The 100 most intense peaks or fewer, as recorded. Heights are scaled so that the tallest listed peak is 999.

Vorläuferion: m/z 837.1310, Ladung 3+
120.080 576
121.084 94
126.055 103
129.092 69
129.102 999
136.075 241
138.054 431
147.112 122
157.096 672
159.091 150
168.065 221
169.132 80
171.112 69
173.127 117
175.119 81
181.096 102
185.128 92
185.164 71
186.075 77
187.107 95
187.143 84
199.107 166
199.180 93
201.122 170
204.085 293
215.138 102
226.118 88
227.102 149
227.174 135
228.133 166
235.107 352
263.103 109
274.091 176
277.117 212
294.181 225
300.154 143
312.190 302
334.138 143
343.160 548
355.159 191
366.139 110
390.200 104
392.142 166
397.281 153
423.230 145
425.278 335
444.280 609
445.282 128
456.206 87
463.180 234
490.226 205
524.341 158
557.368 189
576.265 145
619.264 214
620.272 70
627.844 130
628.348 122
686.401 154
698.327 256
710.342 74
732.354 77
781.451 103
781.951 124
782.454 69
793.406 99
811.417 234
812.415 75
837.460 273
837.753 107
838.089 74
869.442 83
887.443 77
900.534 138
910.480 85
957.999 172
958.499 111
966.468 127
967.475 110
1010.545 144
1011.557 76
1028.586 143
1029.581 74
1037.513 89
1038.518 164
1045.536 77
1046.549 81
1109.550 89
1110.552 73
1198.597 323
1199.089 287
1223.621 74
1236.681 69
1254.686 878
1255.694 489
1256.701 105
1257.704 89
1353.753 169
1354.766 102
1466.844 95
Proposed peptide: (+43.01)-IADFELPTIIVPEQTIEIPSIK [90%]
Mods: carbamylation on the N-terminus
Formula: C116H189N25O36
Explained intensity: 53%
Cleavages seen: 15 of 21
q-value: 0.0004
Source protein: Apolipoprotein B-100 (APOB, P04114)
Residues: 3847-3868
Species: Homo sapiens
Neutral mass: 2508.371 Da
Order not shown by the fragments: P7-I9, P12-E13, T15-I16, P19-I21
Ions assigned: 147.112 = y1 +K, 444.280 = y4 +PSI, 557.368 = y5 +I, 686.401 = y6 +E, 900.534 = y8 +TI, 1028.586 = y9 +Q, 1254.686 = y11 +PE, 627.844 = y11(2+), 1353.753 = y12 +V, 1466.844 = y13 +I, 157.096 = b1 +(+43.01)-I, 228.133 = b2 +A, 343.160 = b3 +D, 490.226 = b4 +F, 619.264 = b5 +E, 732.354 = b6 +L, 1236.681 = y11-H2O, 781.451 = y14-H2O(2+), 781.951 = y14-NH3(2+), 129.102 = a1, 294.181 = internal LPT-H2O, 312.190 = internal LPT, 334.138 = internal ADF, 355.159 = internal PEQ, 390.200 = internal FEL, 392.142 = internal DFE, 456.206 = internal PEQT, 463.180 = internal ADFE, 524.341 = internal PTIIV, 698.327 = internal PEQTIE, 120.080 = imm F, 121.084 = imm F iso1, 445.282 = y4 iso1, 620.272 = b5 iso1, 628.348 = y11(2+) iso1, 782.454 = y14-NH3(2+) iso1, 1029.581 = y9 iso1, 1255.694 = y11 iso1, 1256.701 = y11 iso2, 1257.704 = y11 iso3, 1354.766 = y12 iso1

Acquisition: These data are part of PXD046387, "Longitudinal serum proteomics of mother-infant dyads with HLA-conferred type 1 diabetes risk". The origin of the sample is Homo sapiens. Experimental condition: material: serum; clinical group: HLA-conferred type 1 diabetes risk; time: time of delivery. Enzymatic digestion was performed using trypsin. Instrument: Q Exactive HF; fragmentation: HCD.